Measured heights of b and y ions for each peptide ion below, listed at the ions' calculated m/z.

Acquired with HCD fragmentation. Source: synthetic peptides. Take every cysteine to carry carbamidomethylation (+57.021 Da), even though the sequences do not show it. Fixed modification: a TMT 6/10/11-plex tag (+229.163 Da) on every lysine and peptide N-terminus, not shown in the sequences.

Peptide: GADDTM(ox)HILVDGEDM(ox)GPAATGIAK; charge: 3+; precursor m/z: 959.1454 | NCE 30
487.216(999) (b7++)|718.466(799) (y5+)|543.758(669) (b8++)|617.418(639) (y4+)|447.313(569) (y2+)|836.366(549) (b6+)
957.593(460) (y8+)|1014.615(450) (y9+)|600.300(440) (b9++)|789.503(420) (y6+)|376.276(340) (y1+)|588.283(300) (b4+)
973.425(260) (b7+)|707.348(160) (b11++)|857.893(160) (b14++)|1086.509(160) (b8+)|649.834(150) (b10++)|689.330(130) (b5+)
560.397(120) (y3+)|1462.741(120) (y13+)|1199.593(110) (b9+)|860.540(100) (y7+)|1577.768(100) (y14+)|1161.650(80) (y10+)
800.380(70) (b13++)|1276.677(70) (y11+)|1298.661(70) (b10+)|1413.688(70) (b11+)|479.300(60) (y8++)|1043.967(60) (b18++)
931.411(50) (b15++)|1676.836(50) (y15+)|1789.920(50) (y16+)|735.858(40) (b12++)|358.229(30) (b2+)|1079.485(30) (b19++)
507.811(20) (y9++)|1008.448(20) (b17++)

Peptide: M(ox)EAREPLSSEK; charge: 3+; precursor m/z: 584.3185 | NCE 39
623.354(999) (y9++)|679.382(856) (y4+)|376.276(571) (y1+)|592.350(571) (y3+)|687.875(428) (y10++)|889.519(428) (y6+)
505.318(285) (y2+)|367.197(143) (b4++)|431.718(143) (b5++)|445.263(143) (y6++)

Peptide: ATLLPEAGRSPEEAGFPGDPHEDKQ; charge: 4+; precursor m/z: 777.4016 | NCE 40
748.404(999) (y4+)|443.235(949) (y5++)|515.339(699) (b3+)|628.423(639) (b4+)|504.334(589) (y2+)|619.361(549) (y3+)
491.761(509) (y6++)|402.255(450) (b2+)|854.957(390) (b15++)|301.207(270) (b1+)|1063.042(220) (b19++)|885.463(200) (y5+)
982.516(200) (y6+)|790.928(190) (b13++)|928.491(130) (b16++)|569.843(100) (b9++)|854.518(100) (b6+)|826.446(90) (b14++)
726.406(70) (b12++)|626.312(60) (y9++)|613.359(40) (b10++)|828.397(30) (y13++)|925.556(30) (b7+)|1251.617(30) (y9+)
1968.914(30) (y16+)|147.076(20) (y1+)|868.424(20) (b23+++)|1005.528(20) (b18++)|1154.564(20) (y8+)|977.018(10) (b17++)
1708.907(10) (b15+)

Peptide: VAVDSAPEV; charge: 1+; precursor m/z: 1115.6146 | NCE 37
614.371(999) (b4+)|400.276(729) (b2+)|701.403(559) (b5+)|329.239(539) (b1+)|499.344(230) (b3+)|772.440(170) (b6+)
344.182(110) (y3+)|998.536(20) (b8+)

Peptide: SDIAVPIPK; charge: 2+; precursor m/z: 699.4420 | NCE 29
683.465(999) (y4+)|715.419(989) (b5+)|473.328(759) (y2+)|616.350(340) (b4+)|925.556(280) (b7+)|432.229(270) (b2+)
545.313(160) (b3+)|782.534(130) (y5+)|966.655(110) (y7+)|853.571(100) (y6+)|317.202(40) (b1+)|812.472(40) (b6+)
376.276(20) (y1+)|586.413(20) (y3+)|1081.682(20) (y8+)

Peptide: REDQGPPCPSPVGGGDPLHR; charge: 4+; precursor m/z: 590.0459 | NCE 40
408.214(999) (b5++)|522.315(809) (y4+)|585.282(509) (b8++)|456.740(350) (b6++)|808.406(330) (y8+)|175.119(180) (y1+)
677.325(180) (b10++)|1004.527(180) (y10+)|505.267(160) (b7++)|630.341(140) (b3+)|315.674(100) (b3++)|907.474(90) (y9+)
815.421(60) (b5+)|312.178(50) (y2+)|261.661(40) (y4++)|379.703(40) (b4++)|633.809(40) (b9++)|751.385(40) (y7+)
425.262(30) (y3+)|502.767(30) (y10++)|386.271(20) (b1+)|694.363(20) (y6+)|758.399(20) (b4+)|1169.557(20) (b8+)
404.707(10) (y8++)

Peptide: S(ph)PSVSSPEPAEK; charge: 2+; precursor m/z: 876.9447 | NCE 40
673.408(999) (y4+)|376.276(559) (y1+)|397.169(500) (b1+)|899.504(350) (y6+)|505.318(220) (y2+)|1073.568(130) (y8+)
986.536(100) (y7+)|1356.721(80) (y11+)|576.355(70) (y3+)|802.451(50) (y5+)|1172.636(30) (y9+)|1259.668(20) (y10+)
581.253(10) (b3+)|680.322(10) (b4+)|1080.481(10) (b8+)